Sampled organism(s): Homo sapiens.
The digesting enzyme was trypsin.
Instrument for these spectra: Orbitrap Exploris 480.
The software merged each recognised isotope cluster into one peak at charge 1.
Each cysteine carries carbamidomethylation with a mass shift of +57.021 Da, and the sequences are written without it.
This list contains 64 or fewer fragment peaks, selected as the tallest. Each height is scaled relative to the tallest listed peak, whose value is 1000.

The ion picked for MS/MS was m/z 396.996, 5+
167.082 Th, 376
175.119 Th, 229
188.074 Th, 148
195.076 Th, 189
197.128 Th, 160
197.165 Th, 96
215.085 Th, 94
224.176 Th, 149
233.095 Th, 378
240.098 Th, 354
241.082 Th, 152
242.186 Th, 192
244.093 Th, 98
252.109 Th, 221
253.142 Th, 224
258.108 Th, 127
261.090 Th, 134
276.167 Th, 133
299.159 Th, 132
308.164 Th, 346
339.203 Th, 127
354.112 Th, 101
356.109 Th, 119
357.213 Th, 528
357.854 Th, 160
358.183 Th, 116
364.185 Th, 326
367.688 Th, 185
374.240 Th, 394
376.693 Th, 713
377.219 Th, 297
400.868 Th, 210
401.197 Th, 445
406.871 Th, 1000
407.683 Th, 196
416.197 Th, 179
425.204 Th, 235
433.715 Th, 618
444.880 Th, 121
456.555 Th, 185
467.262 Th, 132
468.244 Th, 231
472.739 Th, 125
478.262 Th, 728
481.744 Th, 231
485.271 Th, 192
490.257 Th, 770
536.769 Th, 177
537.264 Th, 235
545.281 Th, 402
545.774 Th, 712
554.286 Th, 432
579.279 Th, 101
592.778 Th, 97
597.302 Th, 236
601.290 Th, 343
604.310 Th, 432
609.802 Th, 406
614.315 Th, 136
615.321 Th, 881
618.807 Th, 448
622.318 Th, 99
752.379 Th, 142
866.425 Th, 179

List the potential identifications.
KLDQEMEQLNHHTTTR 99%

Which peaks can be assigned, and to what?
175.119: y1+; 224.176: b2-H2O+; 233.095: internal-EM-CO; 240.098: internal-QE-H2O; 242.186: b2+; 244.093: internal-DQ; 252.109: internal-NH; 258.108: internal-QE; 261.090: internal-EM; 276.167: y2+; 299.159: y5-H2O++; 308.164: y5++; 339.203: b3-H2O+; 357.213: b3+; 367.688: y6-H2O++; 376.693: y6++; 425.204: y7-NH3++; 433.715: y7++; 456.555: y11+++; 467.262: b4-H2O+; 468.244: b4-NH3+; 478.262: y4+; 481.744: y8-NH3++; 485.271: b4+; 490.257: y8++; 545.281: y9-H2O++; 545.774: y9-NH3++; 554.286: y9++; 609.802: y10-H2O++; 614.315: b5+; 615.321: y5+; 618.807: y10++; 752.379: y6+; 866.425: y7+

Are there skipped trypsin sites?
1 skipped, after K1.